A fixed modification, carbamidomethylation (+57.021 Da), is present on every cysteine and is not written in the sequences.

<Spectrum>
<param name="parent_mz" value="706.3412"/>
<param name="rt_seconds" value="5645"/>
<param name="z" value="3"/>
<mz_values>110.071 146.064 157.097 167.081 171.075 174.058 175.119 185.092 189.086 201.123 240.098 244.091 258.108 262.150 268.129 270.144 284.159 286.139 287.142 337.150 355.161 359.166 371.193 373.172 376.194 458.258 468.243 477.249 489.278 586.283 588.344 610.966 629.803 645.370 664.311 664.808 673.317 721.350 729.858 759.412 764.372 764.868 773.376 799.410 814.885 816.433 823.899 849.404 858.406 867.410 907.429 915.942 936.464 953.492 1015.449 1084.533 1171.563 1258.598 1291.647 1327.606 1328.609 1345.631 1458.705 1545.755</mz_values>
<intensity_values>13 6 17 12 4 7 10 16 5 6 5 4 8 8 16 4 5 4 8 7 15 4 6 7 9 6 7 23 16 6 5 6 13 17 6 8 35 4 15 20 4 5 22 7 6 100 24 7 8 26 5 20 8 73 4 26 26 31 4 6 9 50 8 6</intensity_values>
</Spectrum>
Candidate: [+42.0106]-MLPSTSLSSSMHGNGVLNSR
How sure: confident
Other possibilities: none
PTMs: acetylation on the N-terminus | Calculated mass: 2116.0041 Da | Precursor mass error: -1.1 ppm | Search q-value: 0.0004 | Measured neutral mass: 2116.002 Da | Order taken from the database: none
Annotation:
816.433 → y8
953.492 → y9
1345.631 → y13
673.317 → y13^2
1258.598 → y12
1084.533 → y10
1171.563 → y11
867.410 → y17^2
823.899 → y16^2
477.249 → y9^2
773.376 → y15^2
759.412 → y7
915.942 → y18^2
157.097 → GV internal
645.370 → y6
268.129 → PST-H2O internal
489.278 → y4
185.092 → PS internal
729.858 → y14^2
110.071 → imm(H)
629.803 → y12^2
167.081 → PS-H2O internal
175.119 → y1
1328.609 → y13-NH3
376.194 → y3
936.464 → y9-NH3
858.406 → y17-H2O^2
1458.705 → y14
287.142 → b2
664.808 → y13-NH3^2
262.150 → y2
174.058 → b1
799.410 → y8-NH3
373.172 → PSTS internal
468.243 → y9-H2O^2
1327.606 → y13-H2O
586.283 → y11^2
146.064 → a1
201.123 → SL internal
610.966 → y18^3
664.311 → y13-H2O^2
1545.755 → y15
588.344 → y5
907.429 → y18-NH3^2
189.086 → ST internal
764.868 → y15-NH3^2
286.139 → PST internal
171.075 → ST-H2O internal
721.350 → y14-NH3^2
764.372 → y15-H2O^2
359.166 → y3-NH3

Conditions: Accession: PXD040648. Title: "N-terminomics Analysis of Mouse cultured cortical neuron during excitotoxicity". This sample is of Mus musculus origin. Sample conditions: strain: C57BL/6; material: primary cortical neurons (embryonic, 7 days in vitro); medium: neurobasal medium with B27; extract: N-terminal peptide enrichment (TAILS); fraction: fraction 1. Digested with trypsin. MS/MS on LTQ Orbitrap, fragmentation by HCD.